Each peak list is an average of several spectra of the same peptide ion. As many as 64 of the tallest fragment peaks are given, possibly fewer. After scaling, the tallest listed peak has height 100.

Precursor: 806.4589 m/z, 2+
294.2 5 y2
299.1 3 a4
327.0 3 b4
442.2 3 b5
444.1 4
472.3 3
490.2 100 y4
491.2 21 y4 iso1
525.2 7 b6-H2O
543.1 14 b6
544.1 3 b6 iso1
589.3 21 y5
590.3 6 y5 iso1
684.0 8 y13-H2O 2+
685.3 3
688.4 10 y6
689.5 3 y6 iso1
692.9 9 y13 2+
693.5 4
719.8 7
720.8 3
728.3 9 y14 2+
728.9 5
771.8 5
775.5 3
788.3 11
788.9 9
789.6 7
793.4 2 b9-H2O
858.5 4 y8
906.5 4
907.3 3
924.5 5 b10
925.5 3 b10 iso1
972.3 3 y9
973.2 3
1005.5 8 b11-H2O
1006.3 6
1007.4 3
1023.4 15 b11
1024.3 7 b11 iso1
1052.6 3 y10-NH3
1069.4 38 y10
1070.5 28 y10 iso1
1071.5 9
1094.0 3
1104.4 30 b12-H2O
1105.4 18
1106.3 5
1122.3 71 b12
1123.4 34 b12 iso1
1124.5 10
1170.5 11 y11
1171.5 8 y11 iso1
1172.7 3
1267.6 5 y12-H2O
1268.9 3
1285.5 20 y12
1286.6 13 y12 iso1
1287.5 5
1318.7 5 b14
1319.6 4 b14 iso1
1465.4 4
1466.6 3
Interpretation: GVAVDTPNGLVVPVFK (prob. 99%)
Matched intensity: 79% | Bond coverage: 11 of 15 | From protein: Dihydrolipoyllysine-residue acetyltransferase component of pyruvate dehydrogenase complex (aceF, P06959) | Position in protein: 497-512 | Residues whose order the peaks leave open: G1-V2, G9-L10, P13-V14, F15-K16

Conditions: Sample species: Escherichia coli. Which fragmentation method? CID. Fragment masses are of low resolution, good to about 0.5 m/z.